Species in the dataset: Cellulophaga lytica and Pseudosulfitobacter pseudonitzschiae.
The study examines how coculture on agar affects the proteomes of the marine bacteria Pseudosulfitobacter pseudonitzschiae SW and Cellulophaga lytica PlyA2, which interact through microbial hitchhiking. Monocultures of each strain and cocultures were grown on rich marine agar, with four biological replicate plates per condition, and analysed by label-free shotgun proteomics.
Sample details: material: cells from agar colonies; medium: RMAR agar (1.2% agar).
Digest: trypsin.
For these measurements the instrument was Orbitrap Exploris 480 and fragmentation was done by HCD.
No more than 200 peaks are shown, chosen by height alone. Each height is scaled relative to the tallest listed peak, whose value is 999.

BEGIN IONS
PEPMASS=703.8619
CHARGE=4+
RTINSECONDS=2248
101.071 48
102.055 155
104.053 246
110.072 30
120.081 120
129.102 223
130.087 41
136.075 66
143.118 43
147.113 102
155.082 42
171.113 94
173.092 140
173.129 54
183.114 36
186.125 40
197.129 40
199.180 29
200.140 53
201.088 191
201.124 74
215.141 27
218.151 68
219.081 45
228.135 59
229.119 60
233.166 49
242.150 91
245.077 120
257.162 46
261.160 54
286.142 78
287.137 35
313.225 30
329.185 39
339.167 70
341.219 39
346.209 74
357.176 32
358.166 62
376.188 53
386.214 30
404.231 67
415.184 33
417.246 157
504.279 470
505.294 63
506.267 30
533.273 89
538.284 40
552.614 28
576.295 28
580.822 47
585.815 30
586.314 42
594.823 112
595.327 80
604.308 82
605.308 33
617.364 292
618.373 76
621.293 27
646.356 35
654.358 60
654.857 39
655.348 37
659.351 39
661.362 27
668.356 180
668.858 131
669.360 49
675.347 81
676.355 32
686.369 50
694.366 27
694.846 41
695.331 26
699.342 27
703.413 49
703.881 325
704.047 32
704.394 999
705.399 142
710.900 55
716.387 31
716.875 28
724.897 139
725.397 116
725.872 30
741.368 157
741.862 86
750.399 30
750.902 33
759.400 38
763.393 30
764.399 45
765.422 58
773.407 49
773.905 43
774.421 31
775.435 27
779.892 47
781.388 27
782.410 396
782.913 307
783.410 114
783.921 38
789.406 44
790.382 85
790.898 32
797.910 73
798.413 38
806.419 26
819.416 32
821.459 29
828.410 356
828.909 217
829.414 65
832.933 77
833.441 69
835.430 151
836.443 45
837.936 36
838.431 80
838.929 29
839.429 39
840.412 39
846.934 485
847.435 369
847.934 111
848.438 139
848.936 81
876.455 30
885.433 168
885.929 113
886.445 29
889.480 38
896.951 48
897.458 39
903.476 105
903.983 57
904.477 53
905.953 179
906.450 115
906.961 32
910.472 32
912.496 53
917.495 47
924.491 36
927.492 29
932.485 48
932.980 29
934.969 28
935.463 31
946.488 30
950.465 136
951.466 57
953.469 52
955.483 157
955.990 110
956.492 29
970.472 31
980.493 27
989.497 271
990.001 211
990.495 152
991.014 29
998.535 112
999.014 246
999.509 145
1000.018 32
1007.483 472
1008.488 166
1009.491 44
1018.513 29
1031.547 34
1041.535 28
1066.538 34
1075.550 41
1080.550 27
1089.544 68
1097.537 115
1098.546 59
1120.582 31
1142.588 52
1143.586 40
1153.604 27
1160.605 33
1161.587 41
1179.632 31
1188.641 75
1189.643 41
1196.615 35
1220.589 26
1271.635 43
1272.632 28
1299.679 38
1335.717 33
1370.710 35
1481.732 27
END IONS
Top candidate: AGKFEAANKGTIFLDEIGDMSLSAQAK
Confidence in the match: almost certain
PTMs: none
Chemical formula: C123H198N32O41S
Calculated mass: 2811.4113 Da
Error: +2.6 ppm
Intensity explained: 54%
Bonds covered: 21 of 26
Protein: Putative two component, sigma54 specific, transcriptional regulator (Celly_0328, F0RHQ4)
Precursor neutral mass: 2811.418 Da
Fragment assignments:
  101.071 a2
  102.055 imm. E
  104.053 imm. M
  120.081 b3-H2O++
  129.102 y1-H2O
  130.087 y1-NH3
  143.118 int. IG-CO
  147.113 y1
  171.113 int. IG
  173.092 int. EA-CO
  186.125 int. GK
  197.129 int. TI-H2O
  200.140 y2-H2O
  201.088 int. EA
  201.124 y2-NH3
  215.141 int. TI
  218.151 y2
  219.081 int. MS
  229.119 int. LD
  233.166 int. IF-CO
  245.077 int. DE
  257.162 b3
  261.160 int. IF
  286.142 int. IGD
  287.137 int. SAQ
  329.185 y3-NH3
  346.209 y3
  376.188 int. FLD
  386.214 b4-H2O
  404.231 b4
  415.184 int. DEIG
  417.246 y4
  504.279 y5
  533.273 b5
  538.284 b11++
  585.815 b12-H2O++
  586.314 b12-NH3++
  594.823 b12++
  595.327 b12++ M+1
  604.308 b6
  605.308 b6 M+1
  617.364 y6
  659.351 b13-H2O++
  668.356 b13++
  668.858 b13++ M+1
  669.360 b13++ M+2
  675.347 b7
  676.355 b7 M+1
  716.387 b14-NH3++
  724.897 b14++
  725.397 b14++ M+1
  773.407 b15-H2O++
  773.905 b15-H2O++ M+1
  782.410 b15++
  782.913 b15++ M+1
  783.410 b15++ M+2
  835.430 y8
  837.936 b16-H2O++
  838.431 b16-NH3++
  838.929 b16-NH3++ M+1
  839.429 b16-NH3++ M+2
  846.934 b16++
  847.435 b16++ M+1
  847.934 b16++ M+2
  848.438 b16++ M+3
  903.476 b17++
  903.983 b17++ M+1
  904.477 b17++ M+2
  917.495 b9
  950.465 y9
  951.466 y9 M+1
  980.493 b19-H2O++
  989.497 b19++
  990.001 b19++ M+1
  990.495 b19++ M+2
  1007.483 y10
  1008.488 y10 M+1
  1009.491 y10 M+2
  1075.550 b11
  1089.544 b21-H2O++
  1120.582 y11
  1188.641 b12
  1189.643 b12 M+1
  1335.717 b13